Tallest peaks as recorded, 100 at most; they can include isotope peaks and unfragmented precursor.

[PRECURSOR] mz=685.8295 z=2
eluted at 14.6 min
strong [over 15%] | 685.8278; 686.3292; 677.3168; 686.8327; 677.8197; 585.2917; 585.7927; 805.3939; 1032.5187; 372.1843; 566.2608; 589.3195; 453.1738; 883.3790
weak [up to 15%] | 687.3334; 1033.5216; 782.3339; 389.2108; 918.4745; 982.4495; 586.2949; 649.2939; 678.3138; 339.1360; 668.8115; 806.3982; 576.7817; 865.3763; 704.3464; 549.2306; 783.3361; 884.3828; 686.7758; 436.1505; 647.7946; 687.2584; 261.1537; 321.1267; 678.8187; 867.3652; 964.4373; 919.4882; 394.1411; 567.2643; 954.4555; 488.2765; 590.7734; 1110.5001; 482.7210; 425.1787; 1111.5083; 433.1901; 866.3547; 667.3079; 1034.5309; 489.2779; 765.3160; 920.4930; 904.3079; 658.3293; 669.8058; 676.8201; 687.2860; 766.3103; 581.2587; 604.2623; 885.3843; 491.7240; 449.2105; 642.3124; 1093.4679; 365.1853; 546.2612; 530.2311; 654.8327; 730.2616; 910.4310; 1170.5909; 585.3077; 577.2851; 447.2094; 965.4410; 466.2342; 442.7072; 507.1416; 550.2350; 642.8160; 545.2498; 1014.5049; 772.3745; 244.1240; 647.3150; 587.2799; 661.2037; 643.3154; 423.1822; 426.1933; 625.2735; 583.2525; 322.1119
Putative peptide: SNHNLTDTVQNK, probability 99%
Modified residues: none
Elemental formula: C55H91N19O22
Monoisotopic mass: 1369.6586 Da
Precursor error: -10.3 ppm
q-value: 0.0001
Neutral mass: 1369.644 Da
Peak annotations:
244.1240 y2-NH3
261.1537 y2
321.1267 b3-H2O
322.1119 b3-NH3
339.1360 b3
365.1853 int(HNL)
372.1843 y3-NH3
389.2108 y3
433.1901 b8-H2O^2
436.1505 b4-NH3
453.1738 b4
466.2342 int(HNLT)
482.7210 b9-H2O^2
488.2765 y4
491.7240 b9^2
549.2306 b5-NH3
550.2350 b5-NH3 M+1
566.2608 b5
567.2643 b5 M+1
576.7817 y10-NH3^2
577.2851 y10-NH3^2 M+1
585.2917 y10^2
585.7927 y10^2 M+1
586.2949 y10^2 M+2
589.3195 y5
604.2623 b11-NH3^2
642.3124 y11^2
642.8160 y11^2 M+1
643.3154 y11^2 M+2
649.2939 b6-H2O
667.3079 b6
676.8201 prec-H2O^2
677.3168 prec-NH3^2
677.8197 prec-NH3^2 M+1
685.8278 prec^2
686.3292 prec^2 M+1
686.8327 prec^2 M+2
687.3334 prec^2 M+3
704.3464 y6
782.3339 b7
783.3361 b7 M+1
805.3939 y7
806.3982 y7 M+1
865.3763 b8-H2O
866.3547 b8-NH3
883.3790 b8
884.3828 b8 M+1
885.3843 b8 M+2
918.4745 y8
954.4555 a9
964.4373 b9-H2O
965.4410 b9-H2O M+1
982.4495 b9
1014.5049 y9-H2O
1032.5187 y9
1033.5216 y9 M+1
1034.5309 y9 M+2
1093.4679 b10-NH3
1110.5001 b10
1111.5083 b10 M+1

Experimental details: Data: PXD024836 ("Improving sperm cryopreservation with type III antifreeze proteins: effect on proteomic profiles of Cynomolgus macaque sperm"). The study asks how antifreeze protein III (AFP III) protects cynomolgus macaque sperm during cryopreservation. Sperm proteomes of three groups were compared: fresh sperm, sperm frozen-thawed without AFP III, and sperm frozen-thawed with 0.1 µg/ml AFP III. The enzyme used for digestion was trypsin. Analysis was carried out on timsTOF Pro.